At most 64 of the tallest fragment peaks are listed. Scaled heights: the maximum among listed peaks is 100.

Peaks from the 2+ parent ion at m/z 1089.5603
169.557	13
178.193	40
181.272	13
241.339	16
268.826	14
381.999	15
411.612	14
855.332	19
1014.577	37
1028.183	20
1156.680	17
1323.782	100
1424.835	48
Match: DTSESSFTPLVVIELAQDVK (confidence 0.60)
Annotated peaks: 1014.58 -> y9+; 1323.78 -> y12+; 1424.84 -> y13+; 855.33 -> b8+

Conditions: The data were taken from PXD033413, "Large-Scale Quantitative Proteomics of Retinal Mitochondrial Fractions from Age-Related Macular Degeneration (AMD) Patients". The analysed material came from Homo sapiens. Sample details: material: retinal pigment epithelium, organelle-enriched fraction; clinical group: no AMD (Minnesota Grading System stage 1). Digestion was done with trypsin. Which instrument? Orbitrap Fusion Lumos.